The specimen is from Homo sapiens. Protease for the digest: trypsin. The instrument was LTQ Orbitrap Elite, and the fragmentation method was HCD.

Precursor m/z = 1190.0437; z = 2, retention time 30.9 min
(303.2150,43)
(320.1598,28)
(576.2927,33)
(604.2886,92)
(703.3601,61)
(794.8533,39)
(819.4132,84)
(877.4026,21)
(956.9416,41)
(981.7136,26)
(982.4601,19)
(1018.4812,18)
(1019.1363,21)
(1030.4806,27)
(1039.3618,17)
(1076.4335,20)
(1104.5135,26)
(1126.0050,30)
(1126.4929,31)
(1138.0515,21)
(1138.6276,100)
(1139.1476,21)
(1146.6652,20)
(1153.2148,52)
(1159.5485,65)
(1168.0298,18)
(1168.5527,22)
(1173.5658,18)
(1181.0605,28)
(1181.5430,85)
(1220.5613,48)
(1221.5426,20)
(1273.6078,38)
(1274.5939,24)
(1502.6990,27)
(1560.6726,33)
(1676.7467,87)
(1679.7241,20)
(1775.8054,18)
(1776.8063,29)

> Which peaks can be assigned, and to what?
y2 +RK	303.2150
y6	819.4132
y9 +PQD	1159.5485
y10 +N	1273.6078
y12 +TQ	1502.6990
y13 +C[+71.0371]	1676.7467
y15^2+ +HV	956.9416
y16^2+ +F	1030.4806
b3 +TAF	320.1598
b5 +FH	604.2886
b6 +V	703.3601
b7 +C[+71.0371]	877.4026
b10 +TQN	1220.5613
b13 +PQD	1560.6726
b15 +SQ	1775.8054
a5	576.2927
parent-18^2+	1181.0605
parent-17^2+	1181.5430
b15 isotope	1776.8063

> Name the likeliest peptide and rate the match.
TAFFHVC[+71.0371]TQNPQDSQWDRK
ID confidence: fairly high, 90%

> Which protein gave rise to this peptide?
Cyclic GMP-AMP synthase (CGAS, Q8N884), residues 440 to 458.

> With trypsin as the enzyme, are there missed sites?
The number of missed sites is 1: after R18.

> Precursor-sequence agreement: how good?
Error in ppm: -5.6 (calculated m/z 1190.0504).